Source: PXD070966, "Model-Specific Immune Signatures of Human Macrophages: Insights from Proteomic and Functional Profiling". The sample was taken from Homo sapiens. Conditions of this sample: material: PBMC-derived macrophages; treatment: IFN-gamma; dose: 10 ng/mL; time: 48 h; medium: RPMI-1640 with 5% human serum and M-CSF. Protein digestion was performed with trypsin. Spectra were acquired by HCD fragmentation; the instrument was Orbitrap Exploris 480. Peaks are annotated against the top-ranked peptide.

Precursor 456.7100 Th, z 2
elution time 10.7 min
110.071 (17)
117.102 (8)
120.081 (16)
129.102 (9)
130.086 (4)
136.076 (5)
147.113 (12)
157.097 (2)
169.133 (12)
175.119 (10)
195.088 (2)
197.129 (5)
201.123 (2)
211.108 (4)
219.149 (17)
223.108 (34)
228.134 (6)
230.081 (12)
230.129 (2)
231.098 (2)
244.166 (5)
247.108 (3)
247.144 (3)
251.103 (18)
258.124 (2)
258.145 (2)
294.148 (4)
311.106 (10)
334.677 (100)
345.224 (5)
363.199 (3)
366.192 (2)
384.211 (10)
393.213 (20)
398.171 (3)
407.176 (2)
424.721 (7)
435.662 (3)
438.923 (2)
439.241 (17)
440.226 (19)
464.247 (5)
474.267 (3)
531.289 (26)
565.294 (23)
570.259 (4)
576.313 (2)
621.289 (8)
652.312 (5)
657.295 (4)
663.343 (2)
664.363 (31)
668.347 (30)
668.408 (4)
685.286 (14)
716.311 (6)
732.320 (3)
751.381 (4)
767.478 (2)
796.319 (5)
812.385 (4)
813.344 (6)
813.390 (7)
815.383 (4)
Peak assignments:
mz,ion
120.081,imm(F)
129.102,y1-H2O
130.086,y1-NH3
147.113,y1
211.108,b2-NH3
228.134,b2
258.145,y2-H2O
398.171,y6-H2O++
407.176,y6++
570.259,y4
621.289,y5-CH4SO
685.286,y5
796.319,y6-NH3
813.344,y6
Candidates:
#1 VQDFM[Oxidation]EK | 0.90
Mods: oxidation on M5
Formula: C39H61N9O14S
Calculated mass: 911.4059 Da
Precursor error: -0.5 ppm
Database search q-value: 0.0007
Source protein: Phospholipase B-like 1 (PLBD1, Q6P4A8)